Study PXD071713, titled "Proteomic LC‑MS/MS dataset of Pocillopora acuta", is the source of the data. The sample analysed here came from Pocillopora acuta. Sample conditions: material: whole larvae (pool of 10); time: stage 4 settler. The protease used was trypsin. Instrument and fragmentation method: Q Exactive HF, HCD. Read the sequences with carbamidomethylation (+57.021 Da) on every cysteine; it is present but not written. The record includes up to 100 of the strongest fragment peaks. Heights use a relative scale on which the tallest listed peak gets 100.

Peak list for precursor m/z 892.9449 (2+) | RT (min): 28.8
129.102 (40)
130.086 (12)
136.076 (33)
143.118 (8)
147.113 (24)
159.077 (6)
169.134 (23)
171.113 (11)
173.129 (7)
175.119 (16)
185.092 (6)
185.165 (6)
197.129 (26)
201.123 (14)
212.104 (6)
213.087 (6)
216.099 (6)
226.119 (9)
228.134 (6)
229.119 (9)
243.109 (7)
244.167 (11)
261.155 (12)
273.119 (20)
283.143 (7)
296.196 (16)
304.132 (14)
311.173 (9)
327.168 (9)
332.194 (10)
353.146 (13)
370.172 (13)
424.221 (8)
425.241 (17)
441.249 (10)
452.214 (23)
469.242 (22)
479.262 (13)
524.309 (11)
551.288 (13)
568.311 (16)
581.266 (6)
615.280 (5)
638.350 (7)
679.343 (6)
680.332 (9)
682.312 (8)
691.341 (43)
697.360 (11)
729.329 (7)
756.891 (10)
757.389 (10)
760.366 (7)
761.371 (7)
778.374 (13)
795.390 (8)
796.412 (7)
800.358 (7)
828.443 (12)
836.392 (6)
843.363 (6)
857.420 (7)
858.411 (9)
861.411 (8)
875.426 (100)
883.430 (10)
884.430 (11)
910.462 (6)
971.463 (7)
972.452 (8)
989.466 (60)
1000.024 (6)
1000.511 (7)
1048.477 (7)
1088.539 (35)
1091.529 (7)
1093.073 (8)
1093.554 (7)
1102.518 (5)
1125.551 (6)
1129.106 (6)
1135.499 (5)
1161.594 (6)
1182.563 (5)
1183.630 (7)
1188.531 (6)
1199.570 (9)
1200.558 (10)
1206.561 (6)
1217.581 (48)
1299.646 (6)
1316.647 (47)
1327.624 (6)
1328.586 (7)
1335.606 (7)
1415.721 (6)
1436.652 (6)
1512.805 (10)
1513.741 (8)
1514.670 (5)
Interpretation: TGNPVVEVNPSPDFANK
Reliability: 99%
PTMs: none; Protein: MACPF domain-containing protein (PMEA_00005040, A0AAU9WI94)
Fragment annotation: 129.102 = y(1)-18, 130.086 = y(1)-17, 147.113 = y(1), 159.077 = b(2), 169.134 = internal-PV-28, 185.092 = internal-PS, 197.129 = internal-PV, 201.123 = internal-VE-28, 212.104 = internal-NP, 213.087 = internal-PD, 229.119 = internal-VE, 261.155 = y(2), 273.119 = b(3), 296.196 = internal-PVV, 311.173 = internal-NPV, 332.194 = y(3), 353.146 = b(4)-17, 370.172 = b(4), 425.241 = internal-PVVE, 441.249 = a(5), 452.214 = b(5)-17, 469.242 = b(5), 479.262 = y(4), 524.309 = internal-PVVEV, 551.288 = b(6)-17, 568.311 = b(6), 615.280 = internal-PSPDFA, 638.350 = internal-PVVEVN, 679.343 = b(7)-18, 680.332 = b(7)-17, 691.341 = y(6), 697.360 = b(7), 756.891 = y(14)^2, 757.389 = y(14)^2 isotope, 760.366 = y(7)-18, 778.374 = y(7), 796.412 = b(8), 857.420 = y(8)-18, 875.426 = y(8), 884.430 = parent-17^2, 910.462 = b(9), 971.463 = y(9)-18, 972.452 = y(9)-17, 989.466 = y(9), 1088.539 = y(10), 1199.570 = y(11)-18, 1200.558 = y(11)-17, 1217.581 = y(11), 1316.647 = y(12), 1415.721 = y(13)